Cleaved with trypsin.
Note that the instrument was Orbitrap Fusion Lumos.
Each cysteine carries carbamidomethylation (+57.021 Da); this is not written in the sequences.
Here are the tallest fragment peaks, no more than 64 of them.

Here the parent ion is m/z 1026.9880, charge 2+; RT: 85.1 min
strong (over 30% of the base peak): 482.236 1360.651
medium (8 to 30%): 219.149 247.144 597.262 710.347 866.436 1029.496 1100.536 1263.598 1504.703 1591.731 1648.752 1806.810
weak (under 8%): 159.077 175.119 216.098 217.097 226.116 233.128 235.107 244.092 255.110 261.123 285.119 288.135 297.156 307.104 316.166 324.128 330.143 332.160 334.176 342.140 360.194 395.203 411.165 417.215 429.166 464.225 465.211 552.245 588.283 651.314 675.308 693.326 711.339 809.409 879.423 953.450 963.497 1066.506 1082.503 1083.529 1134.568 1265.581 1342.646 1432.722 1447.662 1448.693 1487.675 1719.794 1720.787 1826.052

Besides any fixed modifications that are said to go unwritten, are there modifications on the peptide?
No reportable modification.

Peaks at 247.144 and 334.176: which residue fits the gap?
Measured gap 87.032 versus residue mass 87.032: a match to serine (S).

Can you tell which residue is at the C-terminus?
Arginine (R)

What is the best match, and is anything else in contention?
  VFSAGSGSPYAYGVLDSGYR - very strong

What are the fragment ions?
1360.65 (y12); 482.24 (y4); 1029.50 (y9); 866.44 (y8); 1100.54 (y10); 1648.75 (y16); 1504.70 (y14); 1591.73 (y15); 597.26 (y5); 219.15 (a2); 710.35 (y6); 1263.60 (y11); 1806.81 (y18); 247.14 (b2); 316.17 (b3-H2O); 175.12 (y1); 1720.79 (y17 isotope); 233.13 (int. PY-CO); 261.12 (int. PY); 334.18 (b3); 216.10 (int. SAG); 332.16 (int. PYA); 1342.65 (y12-H2O); 235.11 (int. FS); 395.20 (y3); 465.21 (y4-NH3); 552.25 (int. PYAYG); 1719.79 (y17); 809.41 (y7); 693.33 (b8); 651.31 (int. PYAYGV); 1487.68 (y14-NH3); 588.28 (b7-H2O); 159.08 (int. SA); 464.23 (y4-H2O); 675.31 (b8-H2O); 217.10 (int. FS-H2O)

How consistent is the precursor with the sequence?
Expected m/z 1026.9867; deviation +1.3 ppm.

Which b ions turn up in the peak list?
b2, b3 and b8.

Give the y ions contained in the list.
y1, y3, y4, y5, y6, y7, y8, y9, y10, y11, y12, y14, y15, y16, y17 and y18.